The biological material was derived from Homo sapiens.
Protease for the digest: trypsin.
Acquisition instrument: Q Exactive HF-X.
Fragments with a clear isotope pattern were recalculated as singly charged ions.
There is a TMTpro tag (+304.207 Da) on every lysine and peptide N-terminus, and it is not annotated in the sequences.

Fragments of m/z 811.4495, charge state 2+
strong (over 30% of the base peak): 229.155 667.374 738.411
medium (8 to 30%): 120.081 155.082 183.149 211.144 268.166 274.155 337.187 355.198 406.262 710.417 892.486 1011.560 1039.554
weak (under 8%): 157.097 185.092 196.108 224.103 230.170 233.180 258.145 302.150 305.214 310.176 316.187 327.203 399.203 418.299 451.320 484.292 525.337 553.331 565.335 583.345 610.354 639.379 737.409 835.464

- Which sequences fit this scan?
  TFGGAPGFPLGSPL
P(correct): 99%

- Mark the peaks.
  229.155 [y(2)] | 738.411 [b(5)] | 667.374 [b(4)] | 892.486 [b(7)] | 710.417 [a(5)] | 355.198 [y(4)-H2O] | 1039.554 [b(8)] | 1011.560 [a(8)] | 120.081 [imm(F)] | 211.144 [y(2)-H2O] | 406.262 [b(1)] | 268.166 [internal PLG] | 155.082 [internal PG] | 553.331 [b(2)] | 610.354 [b(3)] | 583.345 [y(6)] | 302.150 [internal PGF] | 316.187 [y(3)] | 185.092 [internal SP] | 305.214 [whole tag] | 565.335 [y(6)-H2O] | 157.097 [internal SP-CO] | 639.379 [a(4)] | 399.203 [internal PGFP] | 525.337 [a(2)] | 835.464 [b(6)] | 258.145 [internal LGS]